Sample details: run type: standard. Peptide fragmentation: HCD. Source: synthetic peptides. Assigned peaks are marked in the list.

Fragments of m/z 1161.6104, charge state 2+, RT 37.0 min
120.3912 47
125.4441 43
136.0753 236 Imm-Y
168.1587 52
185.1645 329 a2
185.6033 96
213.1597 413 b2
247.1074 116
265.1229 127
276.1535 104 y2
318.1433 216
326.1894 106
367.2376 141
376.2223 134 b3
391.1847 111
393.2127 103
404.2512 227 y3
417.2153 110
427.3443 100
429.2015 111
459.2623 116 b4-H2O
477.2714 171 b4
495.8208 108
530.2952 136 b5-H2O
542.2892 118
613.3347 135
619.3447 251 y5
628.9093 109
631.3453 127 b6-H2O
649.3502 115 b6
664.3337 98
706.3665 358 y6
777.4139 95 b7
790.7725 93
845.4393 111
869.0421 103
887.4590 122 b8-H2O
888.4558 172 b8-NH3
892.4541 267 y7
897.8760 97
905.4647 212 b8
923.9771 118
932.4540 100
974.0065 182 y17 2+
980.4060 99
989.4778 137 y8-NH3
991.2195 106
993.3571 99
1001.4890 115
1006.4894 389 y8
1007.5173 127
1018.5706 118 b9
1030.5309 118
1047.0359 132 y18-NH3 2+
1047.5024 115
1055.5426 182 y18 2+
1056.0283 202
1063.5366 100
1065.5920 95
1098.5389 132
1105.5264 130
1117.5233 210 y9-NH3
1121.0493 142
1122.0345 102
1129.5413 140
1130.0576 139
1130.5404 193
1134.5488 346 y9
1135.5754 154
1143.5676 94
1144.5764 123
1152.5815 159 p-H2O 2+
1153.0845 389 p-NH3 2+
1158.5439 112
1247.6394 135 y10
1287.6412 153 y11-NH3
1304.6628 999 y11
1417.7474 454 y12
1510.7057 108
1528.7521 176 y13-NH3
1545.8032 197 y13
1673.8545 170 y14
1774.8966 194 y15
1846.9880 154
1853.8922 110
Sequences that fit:
* VIYTATQQLGLQNWSSQKEK: 99%
Modified residues: none
Elemental formula: C103H164N28O33
Precursor error: +2.0 ppm
Share of listed intensity explained: 59%
Backbone bonds with an ion: 16 of 19
Neutral mass: 2321.206 Da
Residues whose order the peaks leave open: V1-I2, S16-Q17, E19-K20